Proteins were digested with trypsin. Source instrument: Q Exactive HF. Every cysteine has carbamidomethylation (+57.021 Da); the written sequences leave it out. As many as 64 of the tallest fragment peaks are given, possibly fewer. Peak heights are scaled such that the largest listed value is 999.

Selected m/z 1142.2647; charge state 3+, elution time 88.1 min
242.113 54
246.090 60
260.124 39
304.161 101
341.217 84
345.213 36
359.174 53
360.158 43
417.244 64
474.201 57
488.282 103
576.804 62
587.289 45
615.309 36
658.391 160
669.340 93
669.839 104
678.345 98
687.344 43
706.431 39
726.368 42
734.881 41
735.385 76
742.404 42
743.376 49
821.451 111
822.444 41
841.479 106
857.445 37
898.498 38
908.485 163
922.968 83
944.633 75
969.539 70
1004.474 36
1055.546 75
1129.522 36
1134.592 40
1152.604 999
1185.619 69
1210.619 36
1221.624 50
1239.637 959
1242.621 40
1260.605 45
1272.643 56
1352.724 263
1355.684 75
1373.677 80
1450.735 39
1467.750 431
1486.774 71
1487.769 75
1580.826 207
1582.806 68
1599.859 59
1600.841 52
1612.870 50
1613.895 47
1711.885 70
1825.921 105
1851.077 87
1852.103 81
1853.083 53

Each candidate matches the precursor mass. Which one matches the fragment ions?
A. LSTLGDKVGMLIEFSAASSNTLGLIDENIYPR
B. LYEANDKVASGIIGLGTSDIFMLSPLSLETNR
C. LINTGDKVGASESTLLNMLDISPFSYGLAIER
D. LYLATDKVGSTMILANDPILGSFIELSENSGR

The answer is C, LINTGDKVGASESTLLNMLDISPFSYGLAIER. Per candidate, the matched b and y ions number 1 for A, 0 for B, 28 for C and 0 for D.

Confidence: confident, 99%
Annotation: 246.090 int(NM), 304.161 y2, 341.217 b3, 359.174 int(LNM), 360.158 int(MLD), 417.244 y3, 474.201 int(NMLD), 488.282 y4, 576.804 y10++, 658.391 y6, 678.345 b14-H2O++, 687.344 b14++, 734.881 b15-H2O++, 735.385 b15-NH3++, 742.404 b7, 821.451 y7, 841.479 b8, 857.445 b17++, 898.498 b9, 908.485 y8, 922.968 b18++, 969.539 b10, 1055.546 y9, 1134.592 y10-H2O, 1152.604 y10, 1185.619 b12, 1221.624 y11-H2O, 1239.637 y11, 1272.643 b13, 1352.724 y12, 1355.684 b14-H2O, 1373.677 b14, 1450.735 y13-NH3, 1467.750 y13, 1486.774 b15, 1487.769 b15 iso1, 1580.826 y14, 1599.859 b16, 1711.885 y15, 1825.921 y16